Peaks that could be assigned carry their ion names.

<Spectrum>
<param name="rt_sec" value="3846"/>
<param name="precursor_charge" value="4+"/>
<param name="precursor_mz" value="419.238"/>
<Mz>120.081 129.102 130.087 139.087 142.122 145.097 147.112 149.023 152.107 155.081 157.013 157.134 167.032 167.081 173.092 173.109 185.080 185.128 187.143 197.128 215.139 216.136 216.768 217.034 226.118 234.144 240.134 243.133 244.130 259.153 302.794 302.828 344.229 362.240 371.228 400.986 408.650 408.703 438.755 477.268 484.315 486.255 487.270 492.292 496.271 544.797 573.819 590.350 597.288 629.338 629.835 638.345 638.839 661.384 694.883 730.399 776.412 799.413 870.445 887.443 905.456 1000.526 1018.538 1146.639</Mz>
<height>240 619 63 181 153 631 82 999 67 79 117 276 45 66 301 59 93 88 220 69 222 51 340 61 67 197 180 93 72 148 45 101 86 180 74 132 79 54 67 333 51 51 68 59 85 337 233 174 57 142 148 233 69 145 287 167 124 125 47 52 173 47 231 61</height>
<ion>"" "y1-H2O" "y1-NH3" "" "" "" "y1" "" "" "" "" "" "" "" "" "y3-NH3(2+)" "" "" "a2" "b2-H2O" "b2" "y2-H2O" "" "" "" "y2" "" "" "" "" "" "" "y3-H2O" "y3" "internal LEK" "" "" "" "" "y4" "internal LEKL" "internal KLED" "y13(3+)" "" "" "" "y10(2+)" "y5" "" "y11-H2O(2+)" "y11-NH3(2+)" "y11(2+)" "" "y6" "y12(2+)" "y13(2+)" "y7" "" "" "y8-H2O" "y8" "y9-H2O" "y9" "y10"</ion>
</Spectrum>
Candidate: ITALEKLEDALDKSK
Confidence: 0.99
Could also be: none
Molecular formula: C73H128N18O26; Calculated monoisotopic mass: 1672.9247 Da; Explained intensity: 46%; Backbone bonds with an ion: 13 of 14; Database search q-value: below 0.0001; Species: Mus musculus; Measured neutral mass: 1672.923 Da; Order not fixed by the main ion series: I1-T2

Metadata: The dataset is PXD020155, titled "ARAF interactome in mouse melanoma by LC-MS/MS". The sample was sourced from Mus musculus. Recorded for this sample: strain: NRAS-mutated mouse melanoma cells; material: cultured melanoma cells; medium: HAM F-12 with 10% fetal bovine serum; extract: anti-ARAF immunoprecipitation, on-bead tryptic digest. The proteins underwent trypsin digestion. Acquired on Q Exactive HF-X with HCD.